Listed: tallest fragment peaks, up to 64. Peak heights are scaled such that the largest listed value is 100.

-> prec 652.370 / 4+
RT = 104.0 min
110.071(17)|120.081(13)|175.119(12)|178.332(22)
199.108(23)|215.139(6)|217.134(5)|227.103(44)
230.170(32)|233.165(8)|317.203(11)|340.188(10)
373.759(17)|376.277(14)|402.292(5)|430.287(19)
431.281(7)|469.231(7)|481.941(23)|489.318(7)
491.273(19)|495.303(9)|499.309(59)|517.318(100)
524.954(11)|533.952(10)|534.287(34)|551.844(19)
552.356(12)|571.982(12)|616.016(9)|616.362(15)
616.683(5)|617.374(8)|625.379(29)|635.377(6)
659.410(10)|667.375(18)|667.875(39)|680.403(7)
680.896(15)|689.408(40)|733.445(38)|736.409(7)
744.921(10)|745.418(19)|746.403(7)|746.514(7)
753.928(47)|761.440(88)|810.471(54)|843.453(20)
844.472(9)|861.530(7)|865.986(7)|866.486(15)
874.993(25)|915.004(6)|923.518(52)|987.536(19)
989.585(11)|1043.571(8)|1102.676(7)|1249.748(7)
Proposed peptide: (+229.16)-SISPFPELEQFLQDTIK(+229.16)R
Estimated confidence: very high
Alternative assignments: none close
Mods: a TMT 6/10/11-plex tag on the N-terminus and a TMT 6/10/11-plex tag on K17
Calculated monoisotopic mass: 2605.4521 Da
Explained intensity: 71%
Bonds covered: 14 of 17
From protein: FAD synthase (FLAD1, Q8NFF5)
Position in protein: 438-455
Protein's organism: Homo sapiens
Annotated peaks: 517.318 -> b3, 761.440 -> b5, 499.309 -> b3-18, 810.471 -> y11^2, 923.518 -> y13^2, 753.928 -> y10^2, 227.103 -> int(PE), 689.408 -> y9^2, 733.445 -> a5, 230.170 -> intact tag, 625.379 -> y8^2, 874.993 -> y12^2, 199.108 -> int(PE-28), 987.536 -> b7, 430.287 -> b2, 551.844 -> y7^2, 745.418 -> y10-17^2, 373.759 -> y4^2, 866.486 -> y12-17^2, 680.896 -> y9-17^2, 120.081 -> F immonium, 175.119 -> y1, 317.203 -> b1, 340.188 -> int(PEL), 744.921 -> y10-18^2, 495.303 -> y6^2, 616.016 -> y13^3, 865.986 -> y12-18^2, 1249.748 -> y8, 746.514 -> y4, 1102.676 -> y7, 469.231 -> int(PELE), 680.403 -> y9-18^2, 861.530 -> y5, 215.139 -> int(TI), 915.004 -> y13-17^2, 402.292 -> a2

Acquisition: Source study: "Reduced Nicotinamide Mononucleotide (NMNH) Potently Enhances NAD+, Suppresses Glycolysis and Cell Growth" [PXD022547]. Material from Homo sapiens was analysed. Experimental condition: material: cultured cells. The proteins were cleaved with trypsin. Run on Orbitrap Fusion Lumos, fragmented with HCD.